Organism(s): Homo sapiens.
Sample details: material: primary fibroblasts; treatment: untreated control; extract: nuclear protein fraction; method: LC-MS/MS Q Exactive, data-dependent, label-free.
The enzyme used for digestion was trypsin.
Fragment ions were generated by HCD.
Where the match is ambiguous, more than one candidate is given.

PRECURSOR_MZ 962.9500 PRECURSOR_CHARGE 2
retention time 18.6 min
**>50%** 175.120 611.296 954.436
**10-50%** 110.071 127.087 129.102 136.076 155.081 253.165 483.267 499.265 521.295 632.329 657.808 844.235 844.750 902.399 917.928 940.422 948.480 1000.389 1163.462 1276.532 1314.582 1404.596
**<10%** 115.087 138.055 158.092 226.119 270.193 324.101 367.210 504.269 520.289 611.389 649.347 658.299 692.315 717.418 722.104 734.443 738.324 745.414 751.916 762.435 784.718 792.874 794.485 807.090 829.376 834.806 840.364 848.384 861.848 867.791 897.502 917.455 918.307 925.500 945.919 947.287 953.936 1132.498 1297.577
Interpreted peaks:
| m/z | ion |
|---|---|
| 110.071 | immonium H |
| 136.076 | immonium Y |
| 158.092 | y1-NH3 |
| 175.120 | y1 |
| 253.165 | b2-NH3 |
| 270.193 | b2 |
| 324.101 | internal YC[Carbamidomethyl] |
| 367.210 | b3-NH3 |
| 504.269 | b4-NH3 |
| 521.295 | b4 |
| 611.296 | y4 |
| 632.329 | b5-NH3 |
| 649.347 | b5 |
| 657.808 | b10^2+ |
| 734.443 | a6 |
| 745.414 | b6-NH3 |
| 762.435 | b6 |
| 840.364 | y6 |
| 897.502 | a7 |
| 925.500 | b7 |
| 953.936 | precursor-H2O^2+ |
| 954.436 | precursor-NH3^2+ |
| 1000.389 | y7 |
| 1163.462 | y8 |
| 1276.532 | y9 |
| 1297.577 | b10-NH3 |
| 1314.582 | b10 |
| 1404.596 | y10 |
Possible sequences:
1. IRNHQLYC[Carbamidomethyl]NDC[Carbamidomethyl]YLR, 99%
PTMs: carbamidomethylation on C8 and carbamidomethylation on C11 | Formula: C81H125N27O24S2 | Monoisotopic mass: 1923.8832 Da | Explained intensity: 58% | Protein: LIM domain only protein 7 (LMO7, Q8WWI1) | Location: 1661-1674 | Protein's organism: Homo sapiens | Residues whose order the peaks leave open: I1-R2, N3-H4, N9-D10, C11-L13